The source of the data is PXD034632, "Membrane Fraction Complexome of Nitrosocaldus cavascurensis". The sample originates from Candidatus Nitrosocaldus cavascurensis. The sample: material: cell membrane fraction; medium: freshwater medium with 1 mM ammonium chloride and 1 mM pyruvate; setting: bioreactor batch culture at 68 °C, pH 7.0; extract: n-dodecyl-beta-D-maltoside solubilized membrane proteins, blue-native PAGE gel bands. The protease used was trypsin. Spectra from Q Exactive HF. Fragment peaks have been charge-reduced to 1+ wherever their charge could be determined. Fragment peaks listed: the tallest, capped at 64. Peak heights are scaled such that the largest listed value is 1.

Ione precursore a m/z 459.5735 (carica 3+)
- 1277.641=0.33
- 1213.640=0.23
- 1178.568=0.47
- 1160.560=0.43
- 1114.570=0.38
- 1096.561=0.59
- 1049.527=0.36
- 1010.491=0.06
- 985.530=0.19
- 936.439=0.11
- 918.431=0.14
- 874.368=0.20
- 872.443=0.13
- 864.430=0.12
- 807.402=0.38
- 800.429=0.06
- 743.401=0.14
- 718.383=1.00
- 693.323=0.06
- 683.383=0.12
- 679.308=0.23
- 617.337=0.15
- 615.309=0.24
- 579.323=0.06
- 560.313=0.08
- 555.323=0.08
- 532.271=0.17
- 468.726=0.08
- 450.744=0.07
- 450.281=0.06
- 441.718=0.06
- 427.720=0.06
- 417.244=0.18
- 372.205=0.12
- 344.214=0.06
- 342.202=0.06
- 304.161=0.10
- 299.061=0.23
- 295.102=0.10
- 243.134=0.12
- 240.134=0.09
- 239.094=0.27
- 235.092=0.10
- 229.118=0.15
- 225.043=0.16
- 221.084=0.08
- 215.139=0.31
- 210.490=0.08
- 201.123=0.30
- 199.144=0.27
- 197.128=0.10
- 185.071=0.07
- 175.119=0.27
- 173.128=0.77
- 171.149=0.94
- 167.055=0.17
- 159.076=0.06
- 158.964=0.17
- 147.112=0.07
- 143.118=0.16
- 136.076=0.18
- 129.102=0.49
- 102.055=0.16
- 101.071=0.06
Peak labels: y(1) +R (175.119); y(2) +E (304.161); y(3) +I (417.244); y(4) +D (532.271); y(5) +M[Oxidation] (679.308); y(6) +K (807.402); y(7) +E (936.439); y(7)^2 (468.726); y(8) +L (1049.527); y(9) +E (1178.568); y(10) +V (1277.641); b(2) +VV (199.144); y(5)-64 (615.309); y(6)-64 (743.401); y(7)-64 (872.443); y(7)-18 (918.431); y(8)-64 (985.530); y(9)-64 (1114.570); y(9)-18 (1160.560); y(10)-64 (1213.640); a(2) (171.149); internal-VEL (342.202); immonium E (102.055)
Peptide call: VVELEKM[Oxidation]DIER [0.99]
Precursor error: -2.2 ppm | Backbone bonds with an ion: 10 of 10 | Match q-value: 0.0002 | Order taken from the database: none